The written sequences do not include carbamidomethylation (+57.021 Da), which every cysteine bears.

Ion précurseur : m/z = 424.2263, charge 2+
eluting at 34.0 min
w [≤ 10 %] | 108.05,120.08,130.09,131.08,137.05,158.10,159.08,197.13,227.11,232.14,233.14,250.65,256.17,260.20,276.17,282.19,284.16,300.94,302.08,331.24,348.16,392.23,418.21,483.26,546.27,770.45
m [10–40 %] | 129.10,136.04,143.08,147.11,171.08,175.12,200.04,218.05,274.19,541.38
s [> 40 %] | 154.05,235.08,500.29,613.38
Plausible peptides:
- SM(ox)LPEVR, 0.98
PTMs: oxidation on M2 | Formula: C35H62N10O12S | Calculated mass: 846.4269 Da | Precursor mass error: +13.1 ppm | Bonds covered: 4 of 6 | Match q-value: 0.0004 | Taxon: Carnobacterium divergens | Order taken from the database: S1-M2, P4-E5
Annotated peaks:
158.10	y1-NH3
171.08	b2-CH4SO
175.12	y1
227.11	internal PE
235.08	b2
250.65	y4²⁺
274.19	y2
284.16	b3-CH4SO
348.16	b3
392.23	precursor-CH4SO²⁺
483.26	y4-NH3
500.29	y4
613.38	y5

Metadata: Experimental condition: material: bacterial cells; medium: meat simulation medium; time: exponential growth phase. Enzyme used for proteolysis: trypsin. Measured on Q Exactive HF-X (HCD).